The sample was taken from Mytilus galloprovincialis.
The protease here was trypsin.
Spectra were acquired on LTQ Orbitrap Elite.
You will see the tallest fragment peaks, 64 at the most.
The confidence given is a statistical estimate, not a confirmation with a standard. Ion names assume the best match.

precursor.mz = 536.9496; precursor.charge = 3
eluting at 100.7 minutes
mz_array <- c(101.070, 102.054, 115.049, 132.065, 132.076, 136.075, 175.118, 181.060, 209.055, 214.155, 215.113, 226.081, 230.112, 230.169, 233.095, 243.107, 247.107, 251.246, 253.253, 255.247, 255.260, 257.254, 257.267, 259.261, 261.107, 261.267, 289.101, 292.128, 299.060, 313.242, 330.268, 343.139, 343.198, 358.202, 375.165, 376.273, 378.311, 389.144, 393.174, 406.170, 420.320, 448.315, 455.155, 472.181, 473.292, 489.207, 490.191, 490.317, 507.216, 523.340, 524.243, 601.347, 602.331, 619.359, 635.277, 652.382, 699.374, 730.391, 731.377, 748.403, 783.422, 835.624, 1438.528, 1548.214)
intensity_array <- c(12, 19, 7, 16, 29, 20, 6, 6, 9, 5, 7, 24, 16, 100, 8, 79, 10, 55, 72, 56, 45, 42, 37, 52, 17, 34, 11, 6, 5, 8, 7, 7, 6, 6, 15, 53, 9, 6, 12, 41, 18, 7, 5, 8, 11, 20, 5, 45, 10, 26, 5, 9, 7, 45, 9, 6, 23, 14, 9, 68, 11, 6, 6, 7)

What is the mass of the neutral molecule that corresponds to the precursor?
Neutral mass: 1607.827 Da; formula: (m/z − 1.00728) × 3.

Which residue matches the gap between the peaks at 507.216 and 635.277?
A residue mass of 128.059, that of glutamine (Q), matches the observed gap of 128.061.

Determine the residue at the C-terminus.
Lysine, i.e. K.

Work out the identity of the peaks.
| m/z | ion |
|---|---|
| 376.273 | y1 +K(tmt) |
| 490.317 | y2 +N |
| 619.359 | y3 +E |
| 748.403 | y4 +E |
| 243.107 | b2 +NQ |
| 406.170 | b3 +Y |
| 507.216 | b4 +T |
| 635.277 | b5 +Q |
| 473.292 | y2-17 |
| 601.347 | y3-18 |
| 602.331 | y3-17 |
| 730.391 | y4-18 |
| 731.377 | y4-17 |
| 226.081 | b2-17 |
| 389.144 | b3-17 |
| 489.207 | b4-18 |
| 490.191 | b4-17 |
| 215.113 | a2 |
| 343.198 | internal TQI |
| 375.165 | internal QYT-18 |
| 393.174 | internal QYT |
| 101.070 | Imm-Q |
| 102.054 | Imm-E |
| 136.075 | Imm-Y |
| 230.169 | intact tag |

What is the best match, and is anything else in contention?
#1 NQYTQIIEENK(tmt) (prob. 0.99)

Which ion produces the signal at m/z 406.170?
The ion b3 accounts for m/z 406.170: the first 3 residues (NQY), charge 1+.

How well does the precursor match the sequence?
Theoretical m/z = 536.9525, thus error = -5.5 ppm.

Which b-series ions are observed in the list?
b2, b3, b4 and b5.

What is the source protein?
Protocadherin Fat 4 (MGAL_10B040811, A0A8B6CNR6), residues 294 to 304 (not unique: other genes encoding it, 2).